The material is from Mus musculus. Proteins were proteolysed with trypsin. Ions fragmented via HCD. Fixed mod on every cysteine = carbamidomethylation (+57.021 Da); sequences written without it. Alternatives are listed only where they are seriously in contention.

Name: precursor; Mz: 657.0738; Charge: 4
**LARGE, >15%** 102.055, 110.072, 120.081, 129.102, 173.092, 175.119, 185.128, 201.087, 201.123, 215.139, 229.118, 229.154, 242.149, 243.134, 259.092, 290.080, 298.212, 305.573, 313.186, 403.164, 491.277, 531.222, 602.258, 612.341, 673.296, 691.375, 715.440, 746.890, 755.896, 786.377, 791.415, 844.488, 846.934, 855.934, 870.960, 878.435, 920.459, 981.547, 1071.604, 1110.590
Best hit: CELQAALEEAEASLEHEEGKILR (confidence 50%); CEIQAALEEAEASLEHEEGKILR (confidence 50%)
Peak identities, taking the likeliest candidate:
102.055	immonium E
110.072	immonium H
173.092	internal EA-CO
175.119	y1
185.128	internal AL
201.087	internal EA
201.123	internal SL
215.139	internal EL-CO
242.149	internal LQ
243.134	internal EL
259.092	internal EE
290.080	b2
313.186	internal LQA
403.164	b3
491.277	y8 2+
531.222	b4
602.258	b5
612.341	y10 2+
673.296	b6
691.375	y12 2+
715.440	y6
746.890	y13-H2O 2+
755.896	y13 2+
786.377	b7
791.415	y14 2+
844.488	y7
846.934	y15-H2O 2+
855.934	y15 2+
920.459	y16 2+
981.547	y8
1110.590	y9